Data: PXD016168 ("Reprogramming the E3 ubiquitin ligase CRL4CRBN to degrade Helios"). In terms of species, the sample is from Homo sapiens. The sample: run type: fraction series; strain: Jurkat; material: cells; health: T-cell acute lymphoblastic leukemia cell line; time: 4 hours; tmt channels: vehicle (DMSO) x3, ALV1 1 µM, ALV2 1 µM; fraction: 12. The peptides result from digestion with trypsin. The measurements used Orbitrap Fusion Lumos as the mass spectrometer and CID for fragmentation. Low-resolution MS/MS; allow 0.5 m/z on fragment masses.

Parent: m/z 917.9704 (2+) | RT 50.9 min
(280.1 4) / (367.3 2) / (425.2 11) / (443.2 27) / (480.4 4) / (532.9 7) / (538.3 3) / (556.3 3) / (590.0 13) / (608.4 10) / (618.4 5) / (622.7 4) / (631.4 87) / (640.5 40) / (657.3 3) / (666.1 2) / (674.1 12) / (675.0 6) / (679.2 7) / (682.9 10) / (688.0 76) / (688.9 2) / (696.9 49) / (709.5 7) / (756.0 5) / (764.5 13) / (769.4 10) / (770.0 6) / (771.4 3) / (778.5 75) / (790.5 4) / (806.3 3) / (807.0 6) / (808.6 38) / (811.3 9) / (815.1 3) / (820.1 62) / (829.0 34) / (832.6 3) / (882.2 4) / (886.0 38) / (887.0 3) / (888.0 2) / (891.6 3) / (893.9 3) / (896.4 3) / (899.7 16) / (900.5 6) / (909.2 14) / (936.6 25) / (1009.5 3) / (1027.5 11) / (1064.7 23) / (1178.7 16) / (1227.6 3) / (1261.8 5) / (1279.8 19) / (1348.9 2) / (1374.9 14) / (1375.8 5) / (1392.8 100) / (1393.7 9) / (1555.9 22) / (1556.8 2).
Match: [+229.1629]-HLQTVQQNTIYTC[+57.0215] (confidence 99%)
Mods: a TMT 6/10/11-plex tag on the N-terminus and carbamidomethylation on C13 | Elemental formula: C76[13C]4H128N21[15N]O25S | Calculated monoisotopic mass: 1833.9246 Da | Explained intensity: 59% | Backbone bonds with an ion: 12 of 12 | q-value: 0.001 | Protein match: Kynurenine--oxoglutarate transaminase 3 (KYAT3, Q6YP21) | Location: 301-313 | Taxon: Homo sapiens | Peptide ends: one end was not made by the enzyme | Order not fixed by the main ion series: none
Fragment ions:
| m/z | ion |
|---|---|
| 280.1 | y2 |
| 367.3 | b1 |
| 425.2 | y3-H2O |
| 443.2 | y3 |
| 480.4 | b2 |
| 532.9 | b7^2 |
| 538.3 | y4-H2O |
| 556.3 | y4 |
| 590.0 | b8^2 |
| 608.4 | b3 |
| 640.5 | b9^2 |
| 657.3 | y5 |
| 696.9 | b10^2 |
| 709.5 | b4 |
| 771.4 | y6 |
| 778.5 | b11^2 |
| 790.5 | b5-H2O |
| 808.6 | b5 |
| 829.0 | b12^2 |
| 909.2 | parent-H2O^2 |
| 936.6 | b6 |
| 1009.5 | y8-H2O |
| 1027.5 | y8 |
| 1064.7 | b7 |
| 1178.7 | b8 |
| 1227.6 | y10 |
| 1261.8 | b9-H2O |
| 1279.8 | b9 |
| 1374.9 | b10-H2O |
| 1392.8 | b10 |
| 1393.7 | b10 isotope |
| 1555.9 | b11 |
| 1556.8 | b11 isotope |